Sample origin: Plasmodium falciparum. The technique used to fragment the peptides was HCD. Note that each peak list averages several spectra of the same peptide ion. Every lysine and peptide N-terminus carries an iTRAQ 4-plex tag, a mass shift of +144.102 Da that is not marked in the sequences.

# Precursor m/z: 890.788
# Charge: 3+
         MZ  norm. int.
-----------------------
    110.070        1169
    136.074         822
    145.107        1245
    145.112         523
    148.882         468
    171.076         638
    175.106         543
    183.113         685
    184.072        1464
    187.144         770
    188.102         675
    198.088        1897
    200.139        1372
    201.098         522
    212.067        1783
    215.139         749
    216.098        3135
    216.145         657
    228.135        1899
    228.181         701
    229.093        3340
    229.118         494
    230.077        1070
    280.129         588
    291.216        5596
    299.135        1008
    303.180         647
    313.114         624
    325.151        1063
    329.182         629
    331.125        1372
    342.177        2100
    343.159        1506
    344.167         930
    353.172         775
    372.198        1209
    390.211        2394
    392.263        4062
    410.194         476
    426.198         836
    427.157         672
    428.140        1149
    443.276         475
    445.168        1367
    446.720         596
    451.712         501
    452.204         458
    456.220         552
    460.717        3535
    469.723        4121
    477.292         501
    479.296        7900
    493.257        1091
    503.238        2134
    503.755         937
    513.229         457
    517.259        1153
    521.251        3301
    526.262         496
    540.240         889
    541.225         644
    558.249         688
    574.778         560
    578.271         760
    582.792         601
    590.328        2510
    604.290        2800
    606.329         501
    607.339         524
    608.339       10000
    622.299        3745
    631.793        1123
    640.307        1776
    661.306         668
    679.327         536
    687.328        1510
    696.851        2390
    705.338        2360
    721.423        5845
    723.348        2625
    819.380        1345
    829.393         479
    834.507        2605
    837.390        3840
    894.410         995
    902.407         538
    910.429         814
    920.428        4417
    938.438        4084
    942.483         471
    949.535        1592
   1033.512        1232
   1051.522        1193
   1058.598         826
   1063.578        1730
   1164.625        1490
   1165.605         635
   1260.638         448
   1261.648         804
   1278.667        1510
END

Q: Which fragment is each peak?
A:
m/z 291.216: y1 +K
m/z 392.263: y2 +T
m/z 479.296: y3 +S
m/z 608.339: y4 +E
m/z 721.423: y5 +I
m/z 834.507: y6 +L
m/z 949.535: y7 +D
m/z 1063.578: y8 +N
m/z 1164.625: y9 +T
m/z 1278.667: y10 +N
m/z 216.145: b1 +A
m/z 303.180: b2 +S
m/z 390.211: b3 +S
m/z 521.251: b4 +M
m/z 622.299: b5 +T
m/z 723.348: b6 +T
m/z 837.390: b7 +N
m/z 938.438: b8 +T
m/z 1051.522: b9 +I
m/z 590.328: y4-H2O
m/z 1261.648: y10-NH3
m/z 372.198: b3-H2O
m/z 503.238: b4-H2O
m/z 604.290: b5-H2O
m/z 705.338: b6-H2O
m/z 819.380: b7-H2O
m/z 920.428: b8-H2O
m/z 1033.512: b9-H2O
m/z 493.257: a4
m/z 187.144: TI-CO internal
m/z 188.102: TN-CO internal
m/z 198.088: TN-H2O internal
m/z 200.139: IN-CO internal
m/z 201.098: NN-CO internal
m/z 215.139: TI internal
m/z 216.098: TN internal
m/z 228.135: IN internal
m/z 229.093: NN internal
m/z 229.118: DL internal
m/z 230.077: ND internal
m/z 313.114: TND-H2O internal
m/z 329.182: NTI internal
m/z 331.125: TND internal
m/z 342.177: INN internal
m/z 343.159: NDL internal
m/z 445.168: NTND internal
m/z 456.220: NNLN internal
m/z 145.107: intact tag

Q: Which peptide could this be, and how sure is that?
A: ASSMTTNTINNLNTNDLIESTK (prob. 0.99)

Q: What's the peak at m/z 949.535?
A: At m/z 949.535 the ion is y7, which denotes the last 7 residues (DLIESTK), charge 1+.

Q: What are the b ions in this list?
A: b1, b2, b3, b4, b5, b6, b7, b8 and b9.

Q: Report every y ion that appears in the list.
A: y1, y2, y3, y4, y5, y6, y7, y8, y9 and y10.